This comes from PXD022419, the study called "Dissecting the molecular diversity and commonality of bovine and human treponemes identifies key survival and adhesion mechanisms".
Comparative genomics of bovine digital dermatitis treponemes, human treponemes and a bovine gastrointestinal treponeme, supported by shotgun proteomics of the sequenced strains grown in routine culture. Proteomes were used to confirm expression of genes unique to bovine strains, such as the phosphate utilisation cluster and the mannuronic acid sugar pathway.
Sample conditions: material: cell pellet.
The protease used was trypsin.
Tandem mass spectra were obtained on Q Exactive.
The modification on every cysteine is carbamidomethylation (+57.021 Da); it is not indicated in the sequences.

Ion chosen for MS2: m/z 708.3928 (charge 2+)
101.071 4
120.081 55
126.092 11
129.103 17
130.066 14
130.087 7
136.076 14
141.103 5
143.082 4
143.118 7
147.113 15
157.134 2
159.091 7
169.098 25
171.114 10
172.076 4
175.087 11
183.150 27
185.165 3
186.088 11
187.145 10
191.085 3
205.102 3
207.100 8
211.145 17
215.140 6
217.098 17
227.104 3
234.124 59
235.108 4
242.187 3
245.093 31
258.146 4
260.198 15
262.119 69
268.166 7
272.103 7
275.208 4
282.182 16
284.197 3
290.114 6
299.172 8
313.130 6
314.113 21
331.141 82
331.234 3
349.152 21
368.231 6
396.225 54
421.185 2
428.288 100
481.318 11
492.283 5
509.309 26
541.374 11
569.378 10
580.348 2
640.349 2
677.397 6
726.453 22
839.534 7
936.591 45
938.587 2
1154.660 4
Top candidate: NFSMPIGQIPAIK
How sure: secure
Close rivals: nothing close
Formula: C65H106N16O17S | Theoretical neutral mass: 1414.7643 Da | Precursor mass error: +4.8 ppm | Protein match: Phosphoenolpyruvate-protein phosphotransferase (ptsP, A0A0B7H0V0) | Precursor neutral mass: 1414.771 Da
Fragment ions: imm(Q) = 101.071, imm(F) = 120.081, y1-H2O = 129.103, y1-NH3 = 130.087, int(PA-CO) = 141.103, int(IG-CO) = 143.118, y1 = 147.113, int(PA) = 169.098, int(IG) = 171.114, int(PI-CO) = 183.150, int(GQ) = 186.088, int(PI) = 211.145, int(FS-H2O) = 217.098, a2 = 234.124, int(FS) = 235.108, y2-H2O = 242.187, b2-NH3 = 245.093, y2 = 260.198, b2 = 262.119, int(PIG) = 268.166, int(IPA) = 282.182, int(IGQ) = 299.172, b3-H2O = 331.141, y3 = 331.234, b3 = 349.152, int(PIGQ) = 396.225, y4 = 428.288, int(PIGQI) = 509.309, y5 = 541.374, y7 = 726.453, y8 = 839.534, y9 = 936.591, y11 = 1154.660